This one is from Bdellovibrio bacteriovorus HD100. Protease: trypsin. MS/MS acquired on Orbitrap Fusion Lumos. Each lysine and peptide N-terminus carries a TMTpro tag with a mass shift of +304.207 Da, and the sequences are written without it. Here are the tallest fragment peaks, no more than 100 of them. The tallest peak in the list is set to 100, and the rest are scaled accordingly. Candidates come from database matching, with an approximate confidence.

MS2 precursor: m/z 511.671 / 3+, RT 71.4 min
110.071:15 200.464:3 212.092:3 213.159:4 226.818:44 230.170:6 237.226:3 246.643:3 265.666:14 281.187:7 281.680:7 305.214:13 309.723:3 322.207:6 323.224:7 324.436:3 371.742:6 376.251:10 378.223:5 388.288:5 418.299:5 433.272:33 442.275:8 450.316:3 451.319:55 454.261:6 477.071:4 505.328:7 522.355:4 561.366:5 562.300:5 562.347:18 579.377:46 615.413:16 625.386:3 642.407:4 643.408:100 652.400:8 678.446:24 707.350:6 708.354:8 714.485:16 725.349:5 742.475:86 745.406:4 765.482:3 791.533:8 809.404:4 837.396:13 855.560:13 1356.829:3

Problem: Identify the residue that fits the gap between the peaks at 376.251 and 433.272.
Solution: The observed gap, 57.021, agrees with the residue mass of glycine (G), 57.021.

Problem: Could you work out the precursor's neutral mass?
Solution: First m/z − 1.00728, then × 3: 1531.991 Da.

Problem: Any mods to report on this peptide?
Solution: No modifications to list.

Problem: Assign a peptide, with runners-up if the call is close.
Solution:
1) AGPLVIVQK (0.99)

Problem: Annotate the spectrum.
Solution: 643.408 (b4), 742.475 (b5), 451.319 (y1), 579.377 (y2), 433.272 (b2), 678.446 (y3), 562.347 (y2-NH3), 714.485 (a5), 615.413 (a4), 305.214 (intact tag), 855.560 (b6), 376.251 (b1), 791.533 (y4), 281.680 (y2-NH3++), 561.366 (y2-H2O), 213.159 (int. LV)

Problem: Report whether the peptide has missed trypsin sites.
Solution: No, none.

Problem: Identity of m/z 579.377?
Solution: The identity of the m/z 579.377 peak is y2: the last 2 residues (QK), charge 1+.

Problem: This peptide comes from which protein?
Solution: Glutamate-ammonia-ligase adenylyltransferase (glnE, Q6MRB3), residues 580 to 588.

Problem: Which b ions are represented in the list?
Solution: b1, b2, b4, b5 and b6.